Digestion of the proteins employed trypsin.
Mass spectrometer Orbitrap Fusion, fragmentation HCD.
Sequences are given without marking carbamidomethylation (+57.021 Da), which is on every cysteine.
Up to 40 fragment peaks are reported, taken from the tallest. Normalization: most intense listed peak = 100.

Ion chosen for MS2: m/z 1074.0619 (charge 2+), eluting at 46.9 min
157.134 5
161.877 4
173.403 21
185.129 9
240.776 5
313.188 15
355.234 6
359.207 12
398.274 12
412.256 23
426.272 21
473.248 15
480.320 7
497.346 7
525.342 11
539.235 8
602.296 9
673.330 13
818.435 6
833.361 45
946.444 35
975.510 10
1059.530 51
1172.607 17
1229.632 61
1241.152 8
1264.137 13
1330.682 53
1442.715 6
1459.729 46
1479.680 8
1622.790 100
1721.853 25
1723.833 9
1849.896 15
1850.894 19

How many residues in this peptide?
Peptide length = 20 residues.

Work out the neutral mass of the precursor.
It comes to 2146.109 Da, via (m/z − 1.00728) × 2.

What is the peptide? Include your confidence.
ALIGAVYETGILLCAENPSR (almost certain)

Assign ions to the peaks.
359.207 (y3) | 473.248 (y4) | 602.296 (y5) | 673.330 (y6) | 833.361 (y7) | 946.444 (y8) | 1059.530 (y9) | 1172.607 (y10) | 1229.632 (y11) | 1330.682 (y12) | 1459.729 (y13) | 1622.790 (y14) | 1721.853 (y15) | 1849.896 (y17) | 185.129 (b2) | 355.234 (b4) | 426.272 (b5) | 525.342 (b6) | 975.510 (b10) | 1442.715 (y13-NH3) | 157.134 (a2) | 497.346 (a6) | 1850.894 (y17 iso1)

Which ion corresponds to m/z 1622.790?
The ion observed at m/z 1622.790 is y14. It represents the last 14 residues (YETGILLCAENPSR), charge 1+.